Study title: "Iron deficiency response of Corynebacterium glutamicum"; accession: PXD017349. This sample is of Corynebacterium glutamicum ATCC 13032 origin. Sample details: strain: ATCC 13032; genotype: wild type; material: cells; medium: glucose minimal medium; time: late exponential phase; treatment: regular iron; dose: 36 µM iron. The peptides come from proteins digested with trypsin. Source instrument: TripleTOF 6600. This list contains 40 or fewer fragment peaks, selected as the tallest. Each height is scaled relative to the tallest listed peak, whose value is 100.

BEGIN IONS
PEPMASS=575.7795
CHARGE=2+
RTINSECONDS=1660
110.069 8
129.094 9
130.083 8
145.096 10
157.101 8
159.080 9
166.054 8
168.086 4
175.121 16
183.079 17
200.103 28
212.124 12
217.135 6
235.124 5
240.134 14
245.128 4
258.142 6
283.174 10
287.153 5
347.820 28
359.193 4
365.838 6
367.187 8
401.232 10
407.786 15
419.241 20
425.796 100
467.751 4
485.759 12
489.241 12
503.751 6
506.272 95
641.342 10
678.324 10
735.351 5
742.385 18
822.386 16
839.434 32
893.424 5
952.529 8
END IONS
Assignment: VGTAGSGDPFRS
Confidence: 90%
Modifications: none
Calculated monoisotopic mass: 1149.5415 Da
Precursor error: +2.6 ppm
Share of listed intensity explained: 28%
Bonds covered: 4 of 11
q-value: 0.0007
From protein: Mg-chelatase subunit ChlI (Cgl1997, Q8NP28)
Species: Corynebacterium glutamicum
Explained peaks:
- 240.134: b3-H2O
- 245.128: y2-NH3
- 258.142: b3
- 401.232: internal-PFR
- 489.241: y4-NH3
- 506.272: y4
- 678.324: y6
- 822.386: y8
- 893.424: y9